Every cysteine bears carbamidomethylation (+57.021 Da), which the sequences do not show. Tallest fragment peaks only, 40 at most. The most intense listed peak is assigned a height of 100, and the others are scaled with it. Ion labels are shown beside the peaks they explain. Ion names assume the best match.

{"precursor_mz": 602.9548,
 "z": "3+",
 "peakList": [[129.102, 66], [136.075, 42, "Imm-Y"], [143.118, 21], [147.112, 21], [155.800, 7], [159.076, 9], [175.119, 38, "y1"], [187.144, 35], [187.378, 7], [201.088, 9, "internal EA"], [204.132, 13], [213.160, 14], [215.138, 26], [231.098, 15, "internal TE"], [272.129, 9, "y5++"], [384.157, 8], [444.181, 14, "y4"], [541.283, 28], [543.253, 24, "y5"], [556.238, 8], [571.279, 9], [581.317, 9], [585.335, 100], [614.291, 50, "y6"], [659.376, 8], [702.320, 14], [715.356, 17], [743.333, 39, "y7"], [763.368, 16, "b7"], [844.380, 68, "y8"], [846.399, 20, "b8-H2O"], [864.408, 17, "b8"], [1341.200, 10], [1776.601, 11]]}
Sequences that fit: {"KYEAEAATVTEAVN[-17.0265]GDR": "moderate, 70%"}
Precursor neutral mass: 1805.843 Da

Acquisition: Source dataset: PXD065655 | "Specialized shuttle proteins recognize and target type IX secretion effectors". Sampled organism(s): Flavobacterium johnsoniae. Experimental condition: strain: CJ1827 (streptomycin-resistant derivative of ATCC 17061); material: cell lysate; medium: Casitone Yeast Extract (CYE); extract: anti-GFP co-immunoprecipitation after DSSO cross-linking. Digestion was done with trypsin. The mass spectrometer used for acquisition was Q Exactive Plus. Charge deconvolution was applied to those fragments whose charge was readable.